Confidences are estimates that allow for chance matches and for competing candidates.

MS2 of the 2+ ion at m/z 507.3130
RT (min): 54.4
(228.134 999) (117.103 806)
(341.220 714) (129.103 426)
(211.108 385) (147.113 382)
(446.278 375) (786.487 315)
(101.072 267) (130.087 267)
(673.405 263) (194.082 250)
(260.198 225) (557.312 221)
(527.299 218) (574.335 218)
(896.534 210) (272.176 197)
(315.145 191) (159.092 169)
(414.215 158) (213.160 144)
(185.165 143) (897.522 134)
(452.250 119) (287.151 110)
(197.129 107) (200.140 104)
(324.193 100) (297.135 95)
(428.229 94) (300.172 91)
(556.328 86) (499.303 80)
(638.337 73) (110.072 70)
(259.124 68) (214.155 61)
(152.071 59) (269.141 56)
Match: VQLVQWIK
P(correct): 99%
Also possible: n/a
Modifications: none
Elemental formula: C49H80N12O11
Calculated mass: 1012.6070 Da
Precursor mass error: +4.4 ppm
Cleavages seen: 6 of 7
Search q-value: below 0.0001
Protein match: Ion-translocating oxidoreductase complex subunit C (rnfC, A0A0B7GX01)
Measured neutral mass: 1012.611 Da
Order not fixed by the main ion series: V1-Q2
Peak identities: 101.072 imm Q, 129.103 y1-H2O+, 130.087 y1-NH3+, 147.113 y1+, 159.092 imm W, 185.165 internal-LV-CO, 200.140 a2+, 211.108 b2-NH3+, 213.160 internal-LV, 228.134 b2+, 260.198 y2+, 272.176 internal-WI-CO, 287.151 internal-QW-CO, 300.172 internal-WI, 315.145 internal-QW, 324.193 b3-NH3+, 341.220 b3+, 414.215 internal-VQW, 428.229 internal-QWI, 446.278 y3+, 527.299 internal-LVQW, 556.328 y4-H2O+, 557.312 y4-NH3+, 574.335 y4+, 673.405 y5+, 786.487 y6+, 897.522 y7-NH3+

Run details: Conditions of this sample: material: cell pellet. Proteolytic enzyme: trypsin. Spectra were acquired on Q Exactive.